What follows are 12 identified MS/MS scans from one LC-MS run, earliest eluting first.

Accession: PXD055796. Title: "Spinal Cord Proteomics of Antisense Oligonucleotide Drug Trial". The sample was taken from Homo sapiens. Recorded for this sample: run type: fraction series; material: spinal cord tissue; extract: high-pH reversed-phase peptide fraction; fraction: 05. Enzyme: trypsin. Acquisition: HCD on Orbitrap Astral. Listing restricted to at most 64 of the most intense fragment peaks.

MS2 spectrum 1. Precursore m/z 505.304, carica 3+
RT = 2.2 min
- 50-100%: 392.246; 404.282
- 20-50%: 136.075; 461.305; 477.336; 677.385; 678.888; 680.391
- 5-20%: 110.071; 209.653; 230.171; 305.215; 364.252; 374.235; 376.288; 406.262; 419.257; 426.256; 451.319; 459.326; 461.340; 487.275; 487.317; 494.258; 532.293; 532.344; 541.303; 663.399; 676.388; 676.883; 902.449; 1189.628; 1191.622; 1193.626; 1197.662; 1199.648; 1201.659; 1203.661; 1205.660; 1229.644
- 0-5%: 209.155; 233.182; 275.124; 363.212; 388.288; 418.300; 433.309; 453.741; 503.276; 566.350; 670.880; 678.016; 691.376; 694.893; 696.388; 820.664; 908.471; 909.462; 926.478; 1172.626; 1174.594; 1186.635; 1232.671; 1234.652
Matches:
#1 [+304.2071]-NIYRPDK[+304.2071] 0.90
Share of listed intensity explained: 17%; Bond coverage: 5 of 6; From protein: ADP-ribosyl cyclase/cyclic ADP-ribose hydrolase 1 (CD38, P28907); Location: 277-283
Fragment annotation: 677.385 b(3)-H2O, 136.075 immonium Y, 305.215 whole tag, 451.319 y(1), 663.399 y(3), 532.344 b(2), 532.293 b(6)++, 419.257 b(1), 426.256 b(4)++, 566.350 y(2), 433.309 y(1)-H2O

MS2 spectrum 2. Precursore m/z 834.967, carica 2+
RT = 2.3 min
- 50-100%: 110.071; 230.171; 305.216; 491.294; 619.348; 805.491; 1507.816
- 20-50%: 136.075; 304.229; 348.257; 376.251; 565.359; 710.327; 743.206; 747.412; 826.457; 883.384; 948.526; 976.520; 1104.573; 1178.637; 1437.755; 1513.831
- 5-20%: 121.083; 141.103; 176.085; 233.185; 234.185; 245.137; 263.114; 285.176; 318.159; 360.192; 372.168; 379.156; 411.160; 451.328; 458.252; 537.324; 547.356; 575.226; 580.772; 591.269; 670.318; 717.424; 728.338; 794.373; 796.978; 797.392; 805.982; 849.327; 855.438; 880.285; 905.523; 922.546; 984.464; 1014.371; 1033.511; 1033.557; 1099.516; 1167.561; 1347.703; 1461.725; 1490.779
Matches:
#1 [+304.2071]-WQQTQQNK[+304.2071] 0.99
Share of listed intensity explained: 34%; Bond coverage: 6 of 7
Fragment annotation: 305.216 whole tag, 491.294 b(1), 619.348 b(2), 826.457 p-NH3++, 1104.573 b(6), 747.412 b(3), 976.520 b(5), 1178.637 y(7), 565.359 y(2), 948.526 a(5), 451.328 y(1), 547.356 y(2)-H2O, 922.546 y(5), 1033.557 y(6)-NH3

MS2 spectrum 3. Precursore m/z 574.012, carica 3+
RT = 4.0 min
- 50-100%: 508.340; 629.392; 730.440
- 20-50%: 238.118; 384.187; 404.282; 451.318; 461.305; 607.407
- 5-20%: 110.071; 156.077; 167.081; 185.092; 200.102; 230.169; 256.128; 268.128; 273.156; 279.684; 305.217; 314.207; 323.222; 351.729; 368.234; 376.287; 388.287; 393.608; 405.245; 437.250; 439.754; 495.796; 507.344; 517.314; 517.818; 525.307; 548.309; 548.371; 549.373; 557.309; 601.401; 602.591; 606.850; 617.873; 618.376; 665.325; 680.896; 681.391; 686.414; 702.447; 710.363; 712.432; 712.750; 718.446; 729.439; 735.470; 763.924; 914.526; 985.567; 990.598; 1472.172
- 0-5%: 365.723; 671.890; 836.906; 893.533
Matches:
#1 [+304.2071]-VGPATPSAQVGK[+304.2071] 0.99
Share of listed intensity explained: 62%; Bond coverage: 10 of 11; From protein: Treacle protein (TCOF1, Q13428); Location: 529-540
Fragment annotation: 508.340 y(2), 730.440 b(5), 629.392 b(4), 461.305 b(2), 607.407 y(3), 451.318 y(1), 384.187 int(PSAQ), 404.282 b(1), 238.118 int(PSA-H2O), 185.092 int(PS), 167.081 int(PS-H2O), 702.447 a(5), 256.128 int(PSA), 985.567 b(8), 200.102 int(AQ), 718.446 y(4)-NH3, 712.432 b(5)-H2O, 601.401 a(4), 495.796 y(7)++, 376.287 a(1), 914.526 b(7), 368.234 y(4)++, 735.470 y(4), 990.598 y(7), 893.533 y(6)

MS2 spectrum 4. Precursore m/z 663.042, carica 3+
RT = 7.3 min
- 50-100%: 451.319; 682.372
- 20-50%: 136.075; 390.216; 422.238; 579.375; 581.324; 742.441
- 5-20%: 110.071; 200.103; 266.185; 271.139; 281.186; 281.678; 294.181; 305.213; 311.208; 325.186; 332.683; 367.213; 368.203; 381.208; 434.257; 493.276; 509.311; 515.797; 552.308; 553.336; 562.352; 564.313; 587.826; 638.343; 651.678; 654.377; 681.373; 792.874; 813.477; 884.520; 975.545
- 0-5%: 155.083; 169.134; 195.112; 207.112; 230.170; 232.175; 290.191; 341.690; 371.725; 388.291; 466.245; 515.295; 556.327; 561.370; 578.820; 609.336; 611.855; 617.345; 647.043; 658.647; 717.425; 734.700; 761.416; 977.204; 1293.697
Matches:
#1 [+304.2071]-EFTPPVQAAYQK[+304.2071] 0.99
Share of listed intensity explained: 66%; Bond coverage: 10 of 11; From protein: Hemoglobin subunit beta (HBB, P68871); Location: 122-133
Fragment annotation: 682.372 b(3), 451.319 y(1), 422.238 int(PPVQ), 742.441 y(3), 579.375 y(2), 136.075 immonium Y, 581.324 b(2), 434.257 b(1), 294.181 int(PPV), 813.477 y(4), 562.352 y(2)-NH3, 975.545 b(6), 493.276 int(PPVQA), 200.103 int(QA), 305.213 whole tag, 325.186 int(PVQ), 564.313 int(PPVQAA), 281.678 y(2)-NH3++, 654.377 a(3), 271.139 int(QAA), 884.520 y(5), 290.191 y(2)++, 761.416 b(4)-H2O, 556.327 y(7)++, 561.370 y(2)-H2O, 371.725 y(3)++, 195.112 int(PP)

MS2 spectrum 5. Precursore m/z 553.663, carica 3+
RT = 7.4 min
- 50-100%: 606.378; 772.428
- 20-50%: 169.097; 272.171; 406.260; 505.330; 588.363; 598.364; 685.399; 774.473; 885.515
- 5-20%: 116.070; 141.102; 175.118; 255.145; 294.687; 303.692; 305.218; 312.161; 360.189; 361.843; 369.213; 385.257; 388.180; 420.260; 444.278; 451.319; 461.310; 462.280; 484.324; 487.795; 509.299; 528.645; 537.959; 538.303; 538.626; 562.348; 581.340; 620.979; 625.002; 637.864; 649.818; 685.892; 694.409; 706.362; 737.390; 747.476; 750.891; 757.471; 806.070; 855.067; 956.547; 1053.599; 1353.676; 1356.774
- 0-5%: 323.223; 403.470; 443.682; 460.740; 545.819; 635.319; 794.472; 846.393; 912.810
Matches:
#1 [+304.2071]-TVTPALSSNVLPR 0.99
Share of listed intensity explained: 65%; Bond coverage: 12 of 12; From protein: Endoplasmic reticulum junction formation protein lunapark (LNPK, Q9C0E8); Location: 211-223
Fragment annotation: 606.378 b(3), 772.428 y(7), 406.260 b(1), 505.330 b(2), 774.473 b(5), 588.363 b(3)-H2O, 272.171 y(2), 685.399 y(6), 169.097 int(PA), 598.364 y(5), 885.515 y(8), 141.102 int(PA-CO), 255.145 y(2)-NH3, 175.118 y(1), 956.547 y(9), 385.257 y(3), 484.324 y(4), 1053.599 y(10), 369.213 int(VTPA), 581.340 y(5)-NH3, 388.180 int(SSNV)

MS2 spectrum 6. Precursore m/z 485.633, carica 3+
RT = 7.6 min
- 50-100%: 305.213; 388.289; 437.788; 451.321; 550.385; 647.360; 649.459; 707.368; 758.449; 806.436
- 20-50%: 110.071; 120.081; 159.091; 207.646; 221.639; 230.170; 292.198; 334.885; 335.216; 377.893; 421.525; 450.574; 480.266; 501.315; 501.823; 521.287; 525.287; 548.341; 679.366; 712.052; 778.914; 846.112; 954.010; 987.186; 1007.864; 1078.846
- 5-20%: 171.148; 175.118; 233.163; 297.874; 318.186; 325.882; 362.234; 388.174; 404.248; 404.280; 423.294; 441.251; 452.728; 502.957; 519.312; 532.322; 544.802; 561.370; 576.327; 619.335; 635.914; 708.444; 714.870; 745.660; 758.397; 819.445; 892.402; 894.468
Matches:
#1 [+304.2071]-ESWVVVK[+304.2071] 0.95
Share of listed intensity explained: 29%; Bond coverage: 5 of 6; From protein: RUS family member 1 (RUSF1, Q96GQ5); Location: 415-421
Fragment annotation: 451.321 y(1), 305.213 whole tag, 806.436 b(4), 707.368 b(3), 550.385 y(2), 649.459 y(3), 521.287 b(2), 159.091 immonium W, 679.366 a(3)

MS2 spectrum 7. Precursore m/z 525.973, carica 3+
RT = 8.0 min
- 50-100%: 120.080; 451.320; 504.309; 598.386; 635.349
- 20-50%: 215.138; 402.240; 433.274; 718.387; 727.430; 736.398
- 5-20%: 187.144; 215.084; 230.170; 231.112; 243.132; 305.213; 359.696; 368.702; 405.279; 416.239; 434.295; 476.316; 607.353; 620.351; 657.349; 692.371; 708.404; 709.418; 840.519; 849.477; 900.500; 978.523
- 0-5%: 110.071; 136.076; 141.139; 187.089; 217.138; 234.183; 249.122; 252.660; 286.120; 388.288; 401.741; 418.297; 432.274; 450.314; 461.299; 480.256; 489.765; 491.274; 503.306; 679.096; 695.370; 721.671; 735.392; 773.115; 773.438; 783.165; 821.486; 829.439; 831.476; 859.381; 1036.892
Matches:
#1 [+304.2071]-QAMTLEFK[+304.2071] 0.99
Share of listed intensity explained: 76%; Bond coverage: 7 of 7; From protein: Serine hydroxymethyltransferase, cytosolic (SHMT1, P34896); Location: 318-325
Fragment annotation: 451.320 y(1), 598.386 y(2), 504.309 b(2), 635.349 b(3), 120.080 immonium F, 736.398 b(4), 718.387 b(4)-H2O, 433.274 b(1), 727.430 y(3), 215.138 int(TL), 709.418 y(3)-H2O, 187.144 int(TL-CO), 849.477 b(5), 607.353 a(3), 978.523 b(6), 405.279 a(1), 476.316 a(2), 708.404 a(4), 243.132 int(LE), 305.213 whole tag, 434.295 y(1)-NH3, 840.519 y(4), 821.486 a(5), 831.476 b(5)-H2O

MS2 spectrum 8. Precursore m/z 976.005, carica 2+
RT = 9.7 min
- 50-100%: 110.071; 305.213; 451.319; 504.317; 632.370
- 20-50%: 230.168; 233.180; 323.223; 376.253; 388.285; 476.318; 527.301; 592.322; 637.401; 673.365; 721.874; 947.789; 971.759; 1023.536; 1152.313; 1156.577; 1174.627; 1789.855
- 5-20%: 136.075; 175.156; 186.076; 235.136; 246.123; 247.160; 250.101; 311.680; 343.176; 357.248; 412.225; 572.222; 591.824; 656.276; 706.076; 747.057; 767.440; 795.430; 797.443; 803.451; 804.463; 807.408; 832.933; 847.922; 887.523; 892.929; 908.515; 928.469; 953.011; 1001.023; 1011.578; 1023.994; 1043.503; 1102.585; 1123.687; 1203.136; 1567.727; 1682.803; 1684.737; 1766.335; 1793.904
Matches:
#1 [+304.2071]-AQQYLDMC[+57.0215]WK[+304.2071] 0.99
Share of listed intensity explained: 39%; Bond coverage: 9 of 9; From protein: Formin-binding protein 1-like (FNBP1L, Q5T0N5); Location: 122-131
Fragment annotation: 632.370 b(3), 451.319 y(1), 504.317 b(2), 305.213 whole tag, 376.253 b(1), 1023.536 b(6), 637.401 y(2), 1156.577 y(6), 476.318 a(2), 767.440 a(4), 797.443 y(3), 928.469 y(4), 795.430 b(4), 1043.503 y(5), 908.515 b(5), 136.075 immonium Y

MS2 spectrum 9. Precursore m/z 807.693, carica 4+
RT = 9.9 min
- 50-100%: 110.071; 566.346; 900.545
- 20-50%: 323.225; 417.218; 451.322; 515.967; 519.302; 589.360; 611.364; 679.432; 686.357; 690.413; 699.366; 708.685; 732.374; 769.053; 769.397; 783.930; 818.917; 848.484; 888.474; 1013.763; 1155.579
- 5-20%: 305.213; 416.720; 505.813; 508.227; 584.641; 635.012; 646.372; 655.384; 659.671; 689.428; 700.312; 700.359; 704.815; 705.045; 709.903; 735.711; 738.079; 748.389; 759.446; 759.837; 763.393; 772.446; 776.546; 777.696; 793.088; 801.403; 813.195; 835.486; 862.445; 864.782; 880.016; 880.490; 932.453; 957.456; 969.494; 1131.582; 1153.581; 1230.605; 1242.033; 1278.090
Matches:
#1 [+304.2071]-QGVTPLHLASQEGHTDM[+15.9949]VTLLLDK[+304.2071] 0.90
Share of listed intensity explained: 34%; Bond coverage: 9 of 23; From protein: Ankyrin-2 (ANK2, Q01484); Location: 661-684
Fragment annotation: 110.071 immonium H, 566.346 y(2), 900.545 b(6), 451.322 y(1), 679.432 y(3), 519.302 b(7)++, 611.364 b(9)++, 589.360 b(3), 690.413 b(4), 1153.581 b(19)-NH3++, 305.213 whole tag, 880.490 b(14)++, 709.903 b(11)-H2O++, 646.372 b(10)-NH3++

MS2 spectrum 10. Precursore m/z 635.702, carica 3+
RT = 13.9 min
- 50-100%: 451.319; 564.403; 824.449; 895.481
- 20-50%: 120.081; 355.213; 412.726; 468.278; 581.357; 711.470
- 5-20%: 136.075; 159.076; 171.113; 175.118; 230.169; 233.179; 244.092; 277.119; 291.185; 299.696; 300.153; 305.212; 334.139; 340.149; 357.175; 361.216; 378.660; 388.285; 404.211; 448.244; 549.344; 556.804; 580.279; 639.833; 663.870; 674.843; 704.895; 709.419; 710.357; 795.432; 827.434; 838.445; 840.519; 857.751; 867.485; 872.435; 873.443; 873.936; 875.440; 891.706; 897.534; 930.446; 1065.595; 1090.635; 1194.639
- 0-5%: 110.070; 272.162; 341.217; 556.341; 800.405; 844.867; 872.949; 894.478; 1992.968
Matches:
#1 [+304.2071]-YLQDALGEFIK[+304.2071] 0.99
Share of listed intensity explained: 60%; Bond coverage: 10 of 10; From protein: Disabled homolog 2-interacting protein (DAB2IP, Q5VWQ8); Location: 433-443
Fragment annotation: 451.319 y(1), 895.481 b(5), 564.403 y(2), 824.449 b(4), 468.278 b(1), 120.081 immonium F, 711.470 y(3), 581.357 b(2), 897.534 y(5), 300.153 int(DAL), 305.212 whole tag, 840.519 y(4), 244.092 int(QD), 709.419 b(3), 136.075 immonium Y, 867.485 a(5), 357.175 int(LQD), 277.119 int(EF), 1065.595 b(7), 1194.639 b(8), 171.113 int(LG), 334.139 int(GEF)

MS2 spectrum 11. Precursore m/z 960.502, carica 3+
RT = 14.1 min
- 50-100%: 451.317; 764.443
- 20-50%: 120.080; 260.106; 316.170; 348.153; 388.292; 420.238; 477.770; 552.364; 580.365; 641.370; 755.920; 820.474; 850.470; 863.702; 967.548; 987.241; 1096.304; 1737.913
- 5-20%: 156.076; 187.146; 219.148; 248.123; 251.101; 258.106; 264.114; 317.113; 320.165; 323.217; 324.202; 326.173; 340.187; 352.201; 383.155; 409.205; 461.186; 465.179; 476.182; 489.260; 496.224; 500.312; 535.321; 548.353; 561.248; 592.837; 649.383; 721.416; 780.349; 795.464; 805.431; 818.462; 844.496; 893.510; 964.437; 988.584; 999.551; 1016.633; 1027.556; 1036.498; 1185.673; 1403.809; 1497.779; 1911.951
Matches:
#1 [+304.2071]-DSITVFVSNLPYSMQEPDTK[+304.2071] 0.90
Share of listed intensity explained: 30%; Bond coverage: 7 of 19; From protein: Spliceosome associated factor 3, U4/U6 recycling protein (SART3, Q15020); Location: 702-721
Fragment annotation: 764.443 y(4), 451.317 y(1), 120.080 immonium F, 820.474 b(5), 967.548 b(6), 348.153 int(PYS), 552.364 y(2), 420.238 b(1), 476.182 int(SMQE), 489.260 b(2)-H2O, 649.383 y(3)-H2O, 721.416 b(4)

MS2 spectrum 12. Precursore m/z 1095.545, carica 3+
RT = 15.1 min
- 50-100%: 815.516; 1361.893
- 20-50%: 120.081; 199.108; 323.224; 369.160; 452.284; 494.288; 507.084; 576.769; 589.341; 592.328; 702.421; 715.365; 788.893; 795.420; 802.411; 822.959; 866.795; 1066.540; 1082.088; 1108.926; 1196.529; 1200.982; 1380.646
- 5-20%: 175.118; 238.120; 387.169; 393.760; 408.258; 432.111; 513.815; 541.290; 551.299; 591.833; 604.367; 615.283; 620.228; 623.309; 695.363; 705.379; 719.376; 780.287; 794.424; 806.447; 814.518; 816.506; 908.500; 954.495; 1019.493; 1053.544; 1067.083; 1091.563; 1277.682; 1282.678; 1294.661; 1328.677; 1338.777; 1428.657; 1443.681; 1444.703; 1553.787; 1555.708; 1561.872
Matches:
#1 [+304.2071]-FHLLPGTMVEGPEEDGTFDLPFQFTR 0.90
Share of listed intensity explained: 29%; Bond coverage: 10 of 25; From protein: Cdc42 effector protein 2 (CDC42EP2, O14613); Location: 62-87
Fragment annotation: 815.516 b(4), 589.341 b(2), 795.420 y(6), 702.421 b(3), 120.081 immonium F, 592.328 b(8)-H2O++, 452.284 b(1), 551.299 y(4), 1328.677 y(11), 1443.681 y(12), 387.169 int(PGTM), 408.258 b(4)++, 175.118 y(1), 908.500 y(7), 615.283 int(PGTMVE), 1555.708 y(13)-NH3